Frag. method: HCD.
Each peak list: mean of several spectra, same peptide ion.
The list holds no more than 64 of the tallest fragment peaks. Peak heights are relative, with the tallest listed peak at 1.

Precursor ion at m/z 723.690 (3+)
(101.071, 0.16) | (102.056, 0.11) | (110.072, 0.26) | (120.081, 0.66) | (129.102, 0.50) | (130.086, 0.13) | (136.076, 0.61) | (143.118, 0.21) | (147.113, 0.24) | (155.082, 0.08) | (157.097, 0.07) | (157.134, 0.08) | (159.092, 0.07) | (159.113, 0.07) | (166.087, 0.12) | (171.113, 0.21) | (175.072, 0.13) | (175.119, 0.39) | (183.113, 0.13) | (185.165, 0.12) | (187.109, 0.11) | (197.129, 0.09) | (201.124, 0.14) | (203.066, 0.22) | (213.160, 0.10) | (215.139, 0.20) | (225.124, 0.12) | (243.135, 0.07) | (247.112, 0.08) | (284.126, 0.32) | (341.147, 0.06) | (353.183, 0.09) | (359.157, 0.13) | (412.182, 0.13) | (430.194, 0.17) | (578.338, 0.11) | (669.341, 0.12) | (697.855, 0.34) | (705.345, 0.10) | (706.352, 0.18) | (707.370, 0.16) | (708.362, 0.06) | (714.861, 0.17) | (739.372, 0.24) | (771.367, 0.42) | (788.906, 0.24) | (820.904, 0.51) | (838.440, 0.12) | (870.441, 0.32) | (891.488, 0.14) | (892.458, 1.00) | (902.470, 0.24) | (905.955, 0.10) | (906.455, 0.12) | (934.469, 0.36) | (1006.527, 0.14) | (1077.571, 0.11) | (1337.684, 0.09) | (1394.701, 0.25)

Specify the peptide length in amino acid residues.
Residue count: 21.

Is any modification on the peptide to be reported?
Reportable modification: yes; oxidation on M8 and oxidation on M18.

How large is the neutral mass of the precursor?
In daltons, 2168.048, from (m/z − 1.00728) × 3.

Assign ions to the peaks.
147.113 = y1+ +K, 578.338 = y5+, 707.370 = y6+ +E, 891.488 = y8+ +LA, 1006.527 = y9+ +D, 1077.571 = y10+ +A, 1337.684 = y12+ +PY, 669.341 = y12++, 1394.701 = y13+ +G, 697.855 = y13++, 771.367 = y14++ +M[Oxidation], 820.904 = y15++ +V, 870.441 = y16++ +V, 905.955 = y17++ +A, 934.469 = y18++ +G, 203.066 = b2+ +DS, 359.157 = b4+ +VG, 430.194 = b5+ +A, 129.102 = y1-H2O+, 130.086 = y1-NH3+, 739.372 = y14-CH4SO++, 788.906 = y15-CH4SO++, 838.440 = y16-CH4SO++, 902.470 = y18-CH4SO++, 284.126 = b3-H2O+, 341.147 = b4-H2O+, 412.182 = b5-H2O+, 175.072 = a2+, 143.118 = int. AV-CO, 155.082 = int. GP, 157.097 = int. VG, 159.113 = int. SV-CO, 171.113 = int. AV, 187.109 = int. SV, 247.112 = int. VM[Oxidation], 102.056 = immonium E, 136.076 = immonium Y, 708.362 = y6+ iso1, 906.455 = y17++ iso1

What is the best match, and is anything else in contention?
DSVGAVVM[Oxidation]GPYADLAEGM[Oxidation]KVK - 0.99

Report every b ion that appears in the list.
b2, b4 and b5.

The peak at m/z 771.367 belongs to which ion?
For m/z 771.367, the assignment is y14++: the last 14 residues (MGPYADLAEGMKVK), charge 2+.

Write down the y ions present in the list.
y1, y5, y6, y8, y9, y10, y12, y13, y14, y15, y16, y17 and y18.

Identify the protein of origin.
ATP synthase subunit alpha (atpA, P0ABB0), residues 69 to 89.